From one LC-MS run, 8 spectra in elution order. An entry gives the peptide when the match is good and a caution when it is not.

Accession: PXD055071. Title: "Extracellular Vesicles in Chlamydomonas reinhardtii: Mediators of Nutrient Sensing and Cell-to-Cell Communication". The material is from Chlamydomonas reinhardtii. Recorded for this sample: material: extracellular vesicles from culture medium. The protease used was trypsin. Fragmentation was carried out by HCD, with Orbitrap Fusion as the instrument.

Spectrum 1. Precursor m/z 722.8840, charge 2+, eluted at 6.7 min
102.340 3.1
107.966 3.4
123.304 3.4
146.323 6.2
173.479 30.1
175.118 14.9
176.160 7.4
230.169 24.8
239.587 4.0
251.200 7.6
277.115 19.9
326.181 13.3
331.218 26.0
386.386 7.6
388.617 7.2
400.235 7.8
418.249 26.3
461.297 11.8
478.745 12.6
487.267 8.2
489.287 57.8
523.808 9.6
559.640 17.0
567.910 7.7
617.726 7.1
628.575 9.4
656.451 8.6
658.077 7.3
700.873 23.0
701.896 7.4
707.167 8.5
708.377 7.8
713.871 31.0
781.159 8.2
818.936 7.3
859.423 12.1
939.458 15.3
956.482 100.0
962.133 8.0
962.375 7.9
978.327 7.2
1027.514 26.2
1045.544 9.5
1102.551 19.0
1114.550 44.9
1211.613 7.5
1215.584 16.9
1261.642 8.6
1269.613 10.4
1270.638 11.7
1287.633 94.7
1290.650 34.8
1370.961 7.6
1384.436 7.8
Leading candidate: (tmt)-TSAPPSTSSGPAR (almost certain)
Elemental formula: C57[13C]4H102N17[15N]O22
What each peak is: 956.48: y10, 489.29: b3, 1114.55: y12, 713.87: precursor-H2O(2+), 418.25: b2, 1027.51: y11, 331.22: b1, 230.17: whole tag, 1102.55: b10, 939.46: y10-NH3, 175.12: y1, 326.18: y3-NH3, 478.75: y10(2+), 859.42: y9, 461.30: a3, 1270.64: b12, 1045.54: b9, 487.27: y5, 400.24: y4

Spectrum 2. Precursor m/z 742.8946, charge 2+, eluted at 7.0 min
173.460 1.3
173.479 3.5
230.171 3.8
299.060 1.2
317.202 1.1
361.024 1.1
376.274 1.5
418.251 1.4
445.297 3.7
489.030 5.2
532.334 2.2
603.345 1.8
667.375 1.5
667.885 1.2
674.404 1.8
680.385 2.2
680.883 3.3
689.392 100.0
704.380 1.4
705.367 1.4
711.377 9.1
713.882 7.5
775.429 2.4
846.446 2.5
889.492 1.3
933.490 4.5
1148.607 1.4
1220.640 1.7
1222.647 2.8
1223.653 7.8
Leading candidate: unassigned

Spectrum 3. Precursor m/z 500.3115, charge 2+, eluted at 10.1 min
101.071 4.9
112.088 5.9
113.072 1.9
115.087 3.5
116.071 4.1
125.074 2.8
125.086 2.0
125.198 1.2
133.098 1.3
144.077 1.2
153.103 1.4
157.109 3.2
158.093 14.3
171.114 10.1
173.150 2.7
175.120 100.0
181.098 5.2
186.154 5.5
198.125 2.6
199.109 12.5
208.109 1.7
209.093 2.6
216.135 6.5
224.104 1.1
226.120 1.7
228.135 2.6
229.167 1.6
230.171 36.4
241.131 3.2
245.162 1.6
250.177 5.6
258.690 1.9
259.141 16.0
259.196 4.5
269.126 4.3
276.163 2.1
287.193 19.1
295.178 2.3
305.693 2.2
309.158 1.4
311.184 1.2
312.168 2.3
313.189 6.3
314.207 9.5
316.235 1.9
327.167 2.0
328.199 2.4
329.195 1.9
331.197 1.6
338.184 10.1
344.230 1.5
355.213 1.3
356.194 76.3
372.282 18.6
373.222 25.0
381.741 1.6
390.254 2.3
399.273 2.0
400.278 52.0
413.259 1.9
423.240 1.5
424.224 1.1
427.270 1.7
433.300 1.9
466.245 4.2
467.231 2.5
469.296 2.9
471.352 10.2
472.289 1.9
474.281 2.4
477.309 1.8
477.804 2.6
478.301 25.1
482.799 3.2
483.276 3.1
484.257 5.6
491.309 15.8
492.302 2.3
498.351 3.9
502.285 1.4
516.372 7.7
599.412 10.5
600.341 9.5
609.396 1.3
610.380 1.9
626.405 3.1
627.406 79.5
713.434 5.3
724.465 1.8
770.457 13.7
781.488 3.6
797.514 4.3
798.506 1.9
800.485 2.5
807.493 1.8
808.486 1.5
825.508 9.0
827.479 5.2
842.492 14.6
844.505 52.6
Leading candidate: (tmt)-GLVQPTR (more likely than not)
What each peak is: 175.12: y1, 627.41: b4, 356.19: y3-NH3, 400.28: b2, 230.17: whole tag, 373.22: y3, 287.19: b1, 372.28: a2, 259.14: y2-NH3, 491.31: precursor-H2O(2+), 158.09: y1-NH3, 199.11: int. PT, 599.41: a4, 471.35: a3, 171.11: int. PT-CO, 825.51: b6, 112.09: imm(R-NH3), 484.26: y4-NH3, 713.43: y6, 181.10: int. PT-H2O, 101.07: imm(Q), 259.20: a1, 797.51: a6, 157.11: y1-H2O, 198.13: int. QP-CO, 228.14: int. VQ, 327.17: int. QPT, 610.38: b4-NH3, 807.49: b6-H2O, 724.47: b5, 226.12: int. QP, 808.49: b6-NH3, 309.16: int. QPT-H2O, 609.40: b4-H2O, 355.21: y3-H2O

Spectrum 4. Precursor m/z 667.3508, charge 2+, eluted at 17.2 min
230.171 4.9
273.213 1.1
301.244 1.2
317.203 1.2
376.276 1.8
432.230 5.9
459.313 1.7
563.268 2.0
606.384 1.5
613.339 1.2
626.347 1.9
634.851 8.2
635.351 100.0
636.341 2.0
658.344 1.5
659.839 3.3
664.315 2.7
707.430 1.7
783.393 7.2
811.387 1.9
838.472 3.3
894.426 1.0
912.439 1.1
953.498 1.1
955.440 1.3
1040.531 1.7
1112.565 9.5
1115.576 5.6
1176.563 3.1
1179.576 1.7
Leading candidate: (tmt)-SDMTFM(ox)K(tmt) (highly likely)
Elemental formula: C52[13C]8H98N10[15N]2O17S2
What each peak is: 635.35: precursor-CH4SO(2+), 783.39: a5, 432.23: b2, 230.17: whole tag, 838.47: y5-CH4SO, 664.32: b4, 563.27: b3, 811.39: b5, 376.28: y1, 459.31: y2-CH4SO, 707.43: y4-CH4SO, 606.38: y3-CH4SO, 658.34: precursor-H2O(2+), 317.20: b1, 953.50: y6-CH4SO, 894.43: b6-CH4SO

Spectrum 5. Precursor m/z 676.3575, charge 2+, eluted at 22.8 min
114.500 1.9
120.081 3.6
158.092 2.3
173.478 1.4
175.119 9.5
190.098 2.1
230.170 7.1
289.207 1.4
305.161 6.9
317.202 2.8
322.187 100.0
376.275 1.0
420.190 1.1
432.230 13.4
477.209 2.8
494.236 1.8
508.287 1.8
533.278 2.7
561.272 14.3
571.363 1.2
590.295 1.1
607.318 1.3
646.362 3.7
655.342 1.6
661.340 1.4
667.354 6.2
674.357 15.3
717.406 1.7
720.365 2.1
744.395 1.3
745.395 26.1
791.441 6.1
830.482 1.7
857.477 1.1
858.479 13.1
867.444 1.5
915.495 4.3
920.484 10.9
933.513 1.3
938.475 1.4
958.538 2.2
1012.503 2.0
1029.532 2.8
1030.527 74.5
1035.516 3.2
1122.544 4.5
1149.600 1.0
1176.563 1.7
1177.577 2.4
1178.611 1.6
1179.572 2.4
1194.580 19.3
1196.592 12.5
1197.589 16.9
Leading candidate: (tmt)-SDEIAIGDFR (almost certain)
Elemental formula: C56[13C]4H95N14[15N]O20
What each peak is: 322.19: y2, 1030.53: b8, 745.40: b5, 674.36: b4, 561.27: b3, 432.23: b2, 858.48: b6, 920.48: y8, 175.12: y1, 230.17: whole tag, 305.16: y2-NH3, 667.35: precursor-H2O(2+), 791.44: y7, 915.50: b7, 646.36: a4, 120.08: imm(F), 1035.52: y9, 477.21: y4-NH3, 317.20: b1, 533.28: a3, 158.09: y1-NH3, 494.24: y4, 830.48: a6, 289.21: a1, 607.32: y5, 420.19: y3-NH3, 590.30: y5-NH3

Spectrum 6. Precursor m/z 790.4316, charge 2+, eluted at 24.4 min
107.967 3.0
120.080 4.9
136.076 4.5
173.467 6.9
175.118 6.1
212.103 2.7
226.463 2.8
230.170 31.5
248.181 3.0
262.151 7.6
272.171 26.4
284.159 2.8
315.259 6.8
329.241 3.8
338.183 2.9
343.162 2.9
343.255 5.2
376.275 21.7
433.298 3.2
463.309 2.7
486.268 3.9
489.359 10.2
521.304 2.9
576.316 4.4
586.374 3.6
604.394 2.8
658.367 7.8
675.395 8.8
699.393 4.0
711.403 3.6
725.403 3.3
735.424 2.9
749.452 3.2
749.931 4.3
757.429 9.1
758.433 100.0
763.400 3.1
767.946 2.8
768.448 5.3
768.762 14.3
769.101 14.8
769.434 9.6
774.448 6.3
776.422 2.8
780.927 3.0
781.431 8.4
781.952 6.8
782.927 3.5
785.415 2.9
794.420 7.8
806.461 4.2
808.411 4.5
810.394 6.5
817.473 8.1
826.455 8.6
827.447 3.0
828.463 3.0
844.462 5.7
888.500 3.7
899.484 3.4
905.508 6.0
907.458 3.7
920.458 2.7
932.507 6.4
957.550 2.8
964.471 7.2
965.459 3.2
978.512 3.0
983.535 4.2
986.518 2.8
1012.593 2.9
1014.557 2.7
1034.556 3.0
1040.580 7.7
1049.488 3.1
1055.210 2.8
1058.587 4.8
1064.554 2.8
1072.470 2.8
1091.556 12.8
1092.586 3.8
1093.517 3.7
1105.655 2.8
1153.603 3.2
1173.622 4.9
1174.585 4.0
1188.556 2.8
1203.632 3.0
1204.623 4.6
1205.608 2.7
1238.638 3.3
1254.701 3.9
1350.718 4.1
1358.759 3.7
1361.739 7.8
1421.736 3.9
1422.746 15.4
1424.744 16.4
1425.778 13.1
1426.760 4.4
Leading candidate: no confident match

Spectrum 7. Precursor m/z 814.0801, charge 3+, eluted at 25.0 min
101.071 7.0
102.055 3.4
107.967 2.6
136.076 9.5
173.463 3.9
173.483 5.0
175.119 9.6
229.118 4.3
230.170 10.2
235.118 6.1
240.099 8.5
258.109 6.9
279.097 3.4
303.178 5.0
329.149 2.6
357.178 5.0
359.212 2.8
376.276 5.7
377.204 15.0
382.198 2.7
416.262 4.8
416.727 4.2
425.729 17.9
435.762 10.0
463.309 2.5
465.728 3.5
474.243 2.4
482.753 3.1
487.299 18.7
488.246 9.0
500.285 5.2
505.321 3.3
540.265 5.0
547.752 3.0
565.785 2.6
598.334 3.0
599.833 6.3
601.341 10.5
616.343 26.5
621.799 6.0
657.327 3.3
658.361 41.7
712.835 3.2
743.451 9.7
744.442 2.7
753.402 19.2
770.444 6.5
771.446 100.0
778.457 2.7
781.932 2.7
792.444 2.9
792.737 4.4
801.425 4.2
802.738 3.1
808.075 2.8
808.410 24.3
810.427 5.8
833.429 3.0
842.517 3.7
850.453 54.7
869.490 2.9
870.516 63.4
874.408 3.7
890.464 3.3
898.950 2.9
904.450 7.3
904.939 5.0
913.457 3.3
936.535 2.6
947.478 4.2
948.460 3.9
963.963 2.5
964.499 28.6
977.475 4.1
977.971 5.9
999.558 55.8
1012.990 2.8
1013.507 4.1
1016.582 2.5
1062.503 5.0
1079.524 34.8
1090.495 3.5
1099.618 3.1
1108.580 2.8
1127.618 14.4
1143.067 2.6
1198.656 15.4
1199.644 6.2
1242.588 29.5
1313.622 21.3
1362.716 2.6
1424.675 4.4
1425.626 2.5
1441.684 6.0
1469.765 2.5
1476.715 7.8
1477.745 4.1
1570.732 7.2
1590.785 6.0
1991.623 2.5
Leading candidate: (tmt)-EELGLVEQAYDNPHEALQR (almost certain)
Elemental formula: C103[13C]4H167N28[15N]O36
What each peak is: 771.45: b5, 870.52: b6, 999.56: b7, 850.45: y7, 658.36: b4, 1079.52: y9, 1242.59: y10, 964.50: y8, 616.34: y5, 808.41: precursor-NH3(3+), 1313.62: y11, 753.40: y6, 487.30: y4, 425.73: y7(2+), 1198.66: b9, 377.20: y6(2+), 1127.62: b8, 601.34: b3, 230.17: whole tag, 743.45: a5, 175.12: y1, 136.08: imm(Y), 240.10: int. EQ-H2O, 1570.73: y13, 101.07: imm(Q), 258.11: int. EQ, 235.12: int. PH, 1590.79: b12, 1441.68: y12, 621.80: y10(2+), 977.97: b15(2+) 13C, 357.18: int. VEQ, 1062.50: y9-NH3, 540.27: y9(2+), 303.18: y2, 416.26: y3, 229.12: int. VE, 947.48: y8-NH3, 416.73: y7-H2O(2+), 977.48: b15(2+), 842.52: a6, 279.10: int. YD, 102.06: imm(E), 712.84: y12-NH3(2+), 1099.62: a8, 482.75: y8(2+), 598.33: y5-H2O, 833.43: y7-NH3, 359.21: b1, 1012.99: b16(2+), 808.08: precursor-H2O(3+), 474.24: y8-NH3(2+)

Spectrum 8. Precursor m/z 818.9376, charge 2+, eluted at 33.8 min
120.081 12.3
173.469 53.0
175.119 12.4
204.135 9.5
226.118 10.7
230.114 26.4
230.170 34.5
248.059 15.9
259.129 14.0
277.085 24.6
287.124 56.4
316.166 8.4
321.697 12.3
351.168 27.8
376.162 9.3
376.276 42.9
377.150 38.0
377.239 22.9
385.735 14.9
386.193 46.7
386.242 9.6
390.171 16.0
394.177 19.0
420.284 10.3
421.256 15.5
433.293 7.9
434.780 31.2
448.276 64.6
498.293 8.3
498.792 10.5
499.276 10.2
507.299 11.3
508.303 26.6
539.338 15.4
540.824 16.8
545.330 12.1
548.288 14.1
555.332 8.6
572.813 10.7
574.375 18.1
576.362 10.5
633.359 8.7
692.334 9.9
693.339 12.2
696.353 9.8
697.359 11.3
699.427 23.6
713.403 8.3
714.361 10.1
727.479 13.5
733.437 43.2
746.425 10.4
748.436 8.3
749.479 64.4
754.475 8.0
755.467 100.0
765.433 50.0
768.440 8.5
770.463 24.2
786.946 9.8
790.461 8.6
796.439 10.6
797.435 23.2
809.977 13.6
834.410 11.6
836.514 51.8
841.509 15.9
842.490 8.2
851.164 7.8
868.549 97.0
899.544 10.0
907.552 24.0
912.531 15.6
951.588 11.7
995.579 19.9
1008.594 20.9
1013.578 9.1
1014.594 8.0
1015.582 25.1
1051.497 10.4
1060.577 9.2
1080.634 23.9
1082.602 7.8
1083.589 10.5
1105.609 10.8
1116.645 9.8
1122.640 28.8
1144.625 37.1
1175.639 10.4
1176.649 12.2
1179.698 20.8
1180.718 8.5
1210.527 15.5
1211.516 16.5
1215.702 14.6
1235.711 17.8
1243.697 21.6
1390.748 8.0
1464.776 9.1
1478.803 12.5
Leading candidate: unidentified